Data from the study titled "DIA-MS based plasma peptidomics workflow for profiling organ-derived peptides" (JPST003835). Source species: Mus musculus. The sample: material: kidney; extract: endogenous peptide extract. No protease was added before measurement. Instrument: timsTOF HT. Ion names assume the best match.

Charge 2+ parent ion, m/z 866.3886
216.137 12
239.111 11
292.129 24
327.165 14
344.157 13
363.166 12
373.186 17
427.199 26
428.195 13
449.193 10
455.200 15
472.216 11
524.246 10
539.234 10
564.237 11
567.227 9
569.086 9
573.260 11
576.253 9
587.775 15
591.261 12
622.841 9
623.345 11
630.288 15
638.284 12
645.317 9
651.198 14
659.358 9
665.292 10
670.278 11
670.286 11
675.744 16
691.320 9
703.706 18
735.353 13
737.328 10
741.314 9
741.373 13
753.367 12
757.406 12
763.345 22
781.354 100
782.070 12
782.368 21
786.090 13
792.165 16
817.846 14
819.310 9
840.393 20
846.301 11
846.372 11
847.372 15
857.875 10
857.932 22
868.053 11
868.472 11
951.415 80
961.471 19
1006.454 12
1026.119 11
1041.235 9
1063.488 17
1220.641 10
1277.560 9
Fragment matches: 449.193 y4; 951.415 y9; 1277.560 y12 +PTQ; 292.129 b3 +YGA; 455.200 b4 +Y; 781.354 b7 +PTQ; 1063.488 b10 +PGQ; 344.157 y3-H2O; 763.345 b7-H2O; 427.199 a4; 857.875 parent-NH3++; 327.165 internal PTQ
Potential peptides:
1) YGAYPTQPGQGYSQQS - strong
Molecular formula: C76H106N20O27
Mass error: +5.2 ppm
Matched intensity: 34%
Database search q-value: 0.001
Neutral mass: 1730.763 Da
Residues whose order the peaks leave open: Y1-A3, P5-Q7, P8-Q10, G11-Y12, S13-S16